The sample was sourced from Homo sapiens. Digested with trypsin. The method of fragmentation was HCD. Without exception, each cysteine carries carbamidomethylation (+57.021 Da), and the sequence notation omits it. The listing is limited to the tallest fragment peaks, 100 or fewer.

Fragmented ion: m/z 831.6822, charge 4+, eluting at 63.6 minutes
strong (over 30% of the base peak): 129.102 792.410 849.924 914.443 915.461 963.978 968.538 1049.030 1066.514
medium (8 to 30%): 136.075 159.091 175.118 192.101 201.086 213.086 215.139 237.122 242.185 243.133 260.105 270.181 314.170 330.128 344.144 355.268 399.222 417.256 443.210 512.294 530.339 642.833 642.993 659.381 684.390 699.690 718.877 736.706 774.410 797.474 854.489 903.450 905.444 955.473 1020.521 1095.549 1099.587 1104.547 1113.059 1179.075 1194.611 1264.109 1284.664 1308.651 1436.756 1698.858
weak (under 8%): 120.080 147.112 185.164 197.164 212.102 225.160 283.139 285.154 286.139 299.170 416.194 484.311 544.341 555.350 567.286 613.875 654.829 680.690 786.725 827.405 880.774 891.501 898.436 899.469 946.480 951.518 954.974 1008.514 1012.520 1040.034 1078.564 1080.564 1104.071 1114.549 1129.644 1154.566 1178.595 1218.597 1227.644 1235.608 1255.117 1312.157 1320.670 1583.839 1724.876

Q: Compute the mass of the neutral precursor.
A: The m/z less the proton mass (1.00728), all multiplied by 4, is 3322.700 Da.

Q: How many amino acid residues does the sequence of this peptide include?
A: It has 28 residues.

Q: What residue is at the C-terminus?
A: The residue is arginine (R).

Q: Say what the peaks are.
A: 175.118 [y1], 417.256 [y3], 530.339 [y4], 659.381 [y5], 774.410 [y6], 903.450 [y7], 1066.514 [y8], 1194.611 [y9], 1308.651 [y10], 654.829 [y10^2+], 1436.756 [y11], 718.877 [y11^2+], 792.410 [y12^2+], 1698.858 [y13], 849.924 [y13^2+], 914.443 [y14^2+], 963.978 [y15^2+], 642.993 [y15^3+], 1020.521 [y16^2+], 680.690 [y16^3+], 1049.030 [y17^2+], 699.690 [y17^3+], 1113.059 [y18^2+], 1178.595 [y19^2+], 1235.608 [y20^2+], 1264.109 [y21^2+], 1320.670 [y22^2+], 880.774 [y22^3+], 242.185 [b2], 355.268 [b3], 484.311 [b4], 555.350 [b5], 684.390 [b6], 797.474 [b7], 854.489 [b8], 968.538 [b9], 1099.587 [b10], 1227.644 [b11], 1284.664 [b12], 642.833 [b12^2+], 1008.514 [b18^2+], 905.444 [y14-18^2+], 954.974 [y15-18^2+], 955.473 [y15-17^2+], 1040.034 [y17-18^2+], 1104.547 [y18-17^2+], 1255.117 [y21-18^2+], 1312.157 [y22-17^2+], 225.160 [b2-17], 951.518 [b9-17], 201.086 [int. EA], 215.139 [int. LE-28], 243.133 [int. LE], 260.105 [int. MQ], 270.181 [int. GLV], 285.154 [int. LGN], 299.170 [int. QGL], 314.170 [int. LEA], 330.128 [int. EAE], 344.144 [int. VED], 399.222 [int. GLVE], 416.194 [int. LGNM], 443.210 [int. LEAE], 120.080 [imm F], 136.075 [imm Y]

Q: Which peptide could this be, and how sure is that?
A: LKLEAELGNMQGLVEDFKNKYEDEINKR, probability 0.99

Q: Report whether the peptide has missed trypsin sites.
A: Cleavage did not occur after K2, K18, K20 and K27; the total is 4.